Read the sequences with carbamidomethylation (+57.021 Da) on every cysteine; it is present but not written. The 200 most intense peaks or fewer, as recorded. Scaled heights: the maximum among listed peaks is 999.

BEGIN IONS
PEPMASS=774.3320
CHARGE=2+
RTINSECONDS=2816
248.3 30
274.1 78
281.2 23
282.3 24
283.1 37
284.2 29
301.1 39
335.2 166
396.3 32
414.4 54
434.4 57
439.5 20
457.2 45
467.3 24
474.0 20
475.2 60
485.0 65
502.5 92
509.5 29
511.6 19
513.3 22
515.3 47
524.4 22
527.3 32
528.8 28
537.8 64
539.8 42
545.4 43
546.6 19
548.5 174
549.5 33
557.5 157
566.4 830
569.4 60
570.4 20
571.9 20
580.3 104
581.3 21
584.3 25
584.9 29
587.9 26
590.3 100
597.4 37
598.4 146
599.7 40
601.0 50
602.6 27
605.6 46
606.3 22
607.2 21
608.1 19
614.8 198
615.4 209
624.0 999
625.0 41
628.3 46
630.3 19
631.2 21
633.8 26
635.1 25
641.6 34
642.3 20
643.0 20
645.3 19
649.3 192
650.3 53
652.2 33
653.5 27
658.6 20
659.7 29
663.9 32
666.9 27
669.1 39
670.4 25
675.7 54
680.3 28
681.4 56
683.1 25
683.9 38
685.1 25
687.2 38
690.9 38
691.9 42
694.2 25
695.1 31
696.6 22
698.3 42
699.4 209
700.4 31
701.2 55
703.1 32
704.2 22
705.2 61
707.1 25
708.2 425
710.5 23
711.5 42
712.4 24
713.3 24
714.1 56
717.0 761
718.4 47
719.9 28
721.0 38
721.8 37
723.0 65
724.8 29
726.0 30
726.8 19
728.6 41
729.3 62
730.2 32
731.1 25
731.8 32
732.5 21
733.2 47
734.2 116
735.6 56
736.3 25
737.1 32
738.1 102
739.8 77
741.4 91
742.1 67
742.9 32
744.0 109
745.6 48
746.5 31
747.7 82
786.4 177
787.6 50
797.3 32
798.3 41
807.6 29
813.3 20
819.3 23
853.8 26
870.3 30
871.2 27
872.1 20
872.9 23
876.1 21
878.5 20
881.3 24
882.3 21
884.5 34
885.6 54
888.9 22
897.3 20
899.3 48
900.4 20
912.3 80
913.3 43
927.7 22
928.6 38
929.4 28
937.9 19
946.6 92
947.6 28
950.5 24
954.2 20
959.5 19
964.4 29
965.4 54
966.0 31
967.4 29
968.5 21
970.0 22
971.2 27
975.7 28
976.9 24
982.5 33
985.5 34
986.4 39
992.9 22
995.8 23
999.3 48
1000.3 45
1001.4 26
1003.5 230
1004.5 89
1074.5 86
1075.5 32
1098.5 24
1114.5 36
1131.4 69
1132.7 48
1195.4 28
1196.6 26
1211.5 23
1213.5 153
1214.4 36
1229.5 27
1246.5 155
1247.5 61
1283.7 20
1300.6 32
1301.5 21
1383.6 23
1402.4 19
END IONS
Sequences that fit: {"DWN[Deamidated]GAGCHTNVSTK": 0.98}
Calculated mass: 1546.6471 Da
Error: +1.5 ppm
Cleavages seen: 11 of 13
Species: Schizosaccharomyces pombe
Order taken from the database: N10-V11, T13-K14
Interpreted peaks: a2 = 274.1, y3 = 335.2, b4-17 = 457.2, y9(2+) = 502.5, b5-18 = 527.3, y5 = 548.5, y5 M+1 = 549.5, y11(2+) = 566.4, b6-18 = 584.3, y12-18(2+) = 614.8, y12(2+) = 624.0, y6 = 649.3, y6 M+1 = 650.3, y13(2+) = 717.0, a7 = 734.2, y7 = 786.4, b8-18 = 881.3, b8 = 899.3, b8 M+1 = 900.4, y8 = 946.6, y8 M+1 = 947.6, y9 = 1003.5, y9 M+1 = 1004.5, y10 = 1074.5, y10 M+1 = 1075.5, b11 = 1213.5, b11 M+1 = 1214.4, y12 = 1246.5, y12 M+1 = 1247.5, b12 = 1300.6, b12 M+1 = 1301.5, b13-18 = 1383.6

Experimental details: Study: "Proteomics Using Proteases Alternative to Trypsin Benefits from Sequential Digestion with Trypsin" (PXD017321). Origin (species): Schizosaccharomyces pombe OY26. Fragment spectra were generated by CID and measured on LTQ Orbitrap Elite. Fragment tolerance: 0.5 m/z.